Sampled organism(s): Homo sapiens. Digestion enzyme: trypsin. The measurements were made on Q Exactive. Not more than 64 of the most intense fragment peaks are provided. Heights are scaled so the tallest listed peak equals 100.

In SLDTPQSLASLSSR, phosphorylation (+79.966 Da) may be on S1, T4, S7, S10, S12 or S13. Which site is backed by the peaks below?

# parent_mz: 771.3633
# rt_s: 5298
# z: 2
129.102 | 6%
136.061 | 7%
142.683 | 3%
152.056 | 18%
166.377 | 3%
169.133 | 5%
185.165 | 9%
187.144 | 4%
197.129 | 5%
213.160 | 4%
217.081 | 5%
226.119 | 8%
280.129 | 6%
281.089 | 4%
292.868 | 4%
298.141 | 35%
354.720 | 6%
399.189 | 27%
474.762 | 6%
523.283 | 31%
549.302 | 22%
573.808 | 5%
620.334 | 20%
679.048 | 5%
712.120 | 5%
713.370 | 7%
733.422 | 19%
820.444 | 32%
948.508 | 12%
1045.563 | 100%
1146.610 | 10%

The modification resides on S1; written in full, S[Phospho]LDTPQSLASLSSR. Looking at b2 at 281.089, y11 2+ at 573.808 and y11 at 1146.610, the match is with S1, not with T4. y10 2+ at 523.283, y8 at 820.444 and y10 at 1045.563 can be explained by S1 but not by S7. When tested against y10 2+ at 523.283, y8 at 820.444 and y10 at 1045.563, the placement at S1 holds and the placement at S10 does not.

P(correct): 0.99
Explained peaks: 549.30 [y5]; 620.33 [y6]; 733.42 [y7]; 820.44 [y8]; 948.51 [y9]; 474.76 [y9 2+]; 1045.56 [y10]; 523.28 [y10 2+]; 1146.61 [y11]; 573.81 [y11 2+]; 281.09 [b2]; 298.14 [b3-H3PO4]; 399.19 [b4-H3PO4]; 217.08 [internal-DT]; 226.12 [internal-PQ]